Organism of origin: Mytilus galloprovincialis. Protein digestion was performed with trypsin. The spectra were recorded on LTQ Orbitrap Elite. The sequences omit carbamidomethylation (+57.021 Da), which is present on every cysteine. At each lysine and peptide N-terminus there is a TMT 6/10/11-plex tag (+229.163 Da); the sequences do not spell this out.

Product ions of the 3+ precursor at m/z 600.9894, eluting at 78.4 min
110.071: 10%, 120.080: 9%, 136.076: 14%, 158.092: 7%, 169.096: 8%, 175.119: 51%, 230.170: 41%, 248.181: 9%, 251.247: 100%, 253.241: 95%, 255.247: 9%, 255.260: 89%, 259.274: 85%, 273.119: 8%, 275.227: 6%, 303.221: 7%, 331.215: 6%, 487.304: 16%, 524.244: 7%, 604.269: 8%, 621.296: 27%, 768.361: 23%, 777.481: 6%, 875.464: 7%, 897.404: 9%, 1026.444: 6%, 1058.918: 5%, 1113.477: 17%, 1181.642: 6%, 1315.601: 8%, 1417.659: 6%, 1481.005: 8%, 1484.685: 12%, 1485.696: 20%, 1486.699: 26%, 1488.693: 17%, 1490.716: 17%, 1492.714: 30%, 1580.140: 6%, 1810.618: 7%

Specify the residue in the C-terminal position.
R (arginine).

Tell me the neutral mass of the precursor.
1799.946 Da = 3 × (m/z − 1.00728).

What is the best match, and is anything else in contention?
TKSEEFPAYDR
Chance of being right: 0.99

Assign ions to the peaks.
{"F immonium": 120.080, "Y immonium": 136.076, "y1-NH3": 158.092, "y1": 175.119, "tag ion": 230.170, "y2-NH3": 273.119, "a1": 303.221, "b1": 331.215, "y4": 524.244, "y5-NH3": 604.269, "y5": 621.296, "y6": 768.361, "y7": 897.404, "y8": 1026.444, "y9": 1113.477}

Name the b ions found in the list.
b1.

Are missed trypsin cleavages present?
The missed-cleavage count is 1, with no cut after K2.